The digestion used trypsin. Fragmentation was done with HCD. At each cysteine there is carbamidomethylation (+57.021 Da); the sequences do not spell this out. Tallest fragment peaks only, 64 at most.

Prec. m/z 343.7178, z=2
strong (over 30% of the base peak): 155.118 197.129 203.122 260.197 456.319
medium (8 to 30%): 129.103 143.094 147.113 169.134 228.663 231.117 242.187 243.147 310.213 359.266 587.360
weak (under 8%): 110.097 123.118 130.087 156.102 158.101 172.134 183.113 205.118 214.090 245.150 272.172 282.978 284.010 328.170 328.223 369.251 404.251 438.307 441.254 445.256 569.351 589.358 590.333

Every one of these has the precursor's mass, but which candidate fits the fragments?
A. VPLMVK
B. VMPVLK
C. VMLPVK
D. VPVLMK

Candidate B.

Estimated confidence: 99%
Fragment assignments: 456.319 -> y4, 203.122 -> a2, 260.197 -> y2, 197.129 -> int(PV), 169.134 -> int(PV-CO), 310.213 -> int(PVL), 228.663 -> y4²⁺, 147.113 -> y1, 231.117 -> b2, 129.103 -> y1-H2O, 587.360 -> y5, 359.266 -> y3, 242.187 -> y2-H2O, 328.170 -> b3, 130.087 -> y1-NH3, 438.307 -> y4-H2O, 441.254 -> int(MPVL)